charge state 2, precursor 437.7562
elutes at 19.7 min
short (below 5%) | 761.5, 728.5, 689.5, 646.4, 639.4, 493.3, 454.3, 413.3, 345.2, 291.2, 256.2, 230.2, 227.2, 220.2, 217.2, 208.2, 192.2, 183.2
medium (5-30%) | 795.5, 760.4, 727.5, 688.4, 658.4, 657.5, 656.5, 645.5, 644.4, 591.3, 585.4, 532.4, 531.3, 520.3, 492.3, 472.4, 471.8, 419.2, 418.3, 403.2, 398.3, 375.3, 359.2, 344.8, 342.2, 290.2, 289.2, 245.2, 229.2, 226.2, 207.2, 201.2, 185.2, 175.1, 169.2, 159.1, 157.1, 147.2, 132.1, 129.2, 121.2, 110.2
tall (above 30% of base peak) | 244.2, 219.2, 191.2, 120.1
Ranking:
- FAAIIDPK, confident
PTMs: none | Mass error: +2.1 ppm | Backbone bonds with an ion: 7 of 7 | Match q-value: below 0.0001 | Source protein: Roadblock/LC7 family protein (Nmar_0756, A9A4G3) | Protein positions: 24-31 | Protein's organism: Nitrosopumilus maritimus | Measured neutral mass: 873.498 Da
Annotation:
y1-H2O	129.2
y1	147.2
a2	191.2
b2-H2O	201.2
b2	219.2
y2-H2O	226.2
y2	244.2
b3	290.2
y3-NH3	342.2
y3	359.2
a4	375.3
b4	403.2
y4-H2O	454.3
y4	472.4
y5	585.4
y6-NH3	639.4
y6	656.5
y6 iso1	657.5
y7	727.5

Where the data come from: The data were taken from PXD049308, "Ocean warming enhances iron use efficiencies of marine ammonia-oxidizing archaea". The sample was taken from Nitrosopumilus maritimus SCM1. Conditions of this sample: strain: SCM1; material: whole cells; medium: trace metal clean medium with 1 mM ammonia. The proteins had been digested by trypsin. The mass spectrometer used for acquisition was Orbitrap Fusion. MS2 resolution: low (0.5 m/z tolerance).